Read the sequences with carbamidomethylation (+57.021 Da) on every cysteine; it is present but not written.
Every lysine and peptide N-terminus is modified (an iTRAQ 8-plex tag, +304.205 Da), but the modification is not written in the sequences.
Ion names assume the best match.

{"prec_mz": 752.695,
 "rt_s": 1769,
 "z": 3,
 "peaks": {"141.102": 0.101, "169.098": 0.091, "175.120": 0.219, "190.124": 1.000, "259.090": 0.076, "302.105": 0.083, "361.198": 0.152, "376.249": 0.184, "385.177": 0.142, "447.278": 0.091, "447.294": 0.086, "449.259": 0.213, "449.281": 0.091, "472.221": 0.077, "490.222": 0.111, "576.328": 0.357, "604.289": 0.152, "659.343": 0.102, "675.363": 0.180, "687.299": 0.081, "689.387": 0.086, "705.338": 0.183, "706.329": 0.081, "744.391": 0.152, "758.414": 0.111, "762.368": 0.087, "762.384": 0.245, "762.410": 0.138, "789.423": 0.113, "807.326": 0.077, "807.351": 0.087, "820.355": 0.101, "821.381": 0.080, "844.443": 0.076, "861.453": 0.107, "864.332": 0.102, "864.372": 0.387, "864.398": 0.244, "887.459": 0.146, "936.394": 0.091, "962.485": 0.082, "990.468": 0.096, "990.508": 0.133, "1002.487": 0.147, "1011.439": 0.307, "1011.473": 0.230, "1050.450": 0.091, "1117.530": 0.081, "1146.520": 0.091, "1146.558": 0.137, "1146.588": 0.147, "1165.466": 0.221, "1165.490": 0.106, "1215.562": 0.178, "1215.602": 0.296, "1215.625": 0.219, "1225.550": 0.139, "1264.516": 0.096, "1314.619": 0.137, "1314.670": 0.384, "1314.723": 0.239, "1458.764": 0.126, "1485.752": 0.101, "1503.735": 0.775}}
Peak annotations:
ion	m/z
y1	175.12
y4	490.22
y7	807.35
y8	864.37
y9	1011.44
y11	1225.55
b2	449.26
b4	675.36
b5	762.38
b9	1146.56
y4-H2O	472.22
b5-H2O	744.39
Interpretation: GSPESPATDVFGSTEEGER 99%
Mods: only the fixed ones; Elemental formula: C87[13C]7H146N25[15N]O38; Calculated mass: 2255.0497 Da; Share of listed intensity explained: 21%; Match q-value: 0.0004; Taxon: Felis catus; Order not shown by the fragments: G1-S2, P3-E4, P6-T8, S13-E15, E16-E18

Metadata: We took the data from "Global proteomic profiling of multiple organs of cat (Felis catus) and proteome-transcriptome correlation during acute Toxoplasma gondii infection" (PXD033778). Species sampled: Felis catus. Sample details: time: 7 days post-infection. Enzymatic digestion was performed using trypsin. Analysis was carried out on TripleTOF 5600.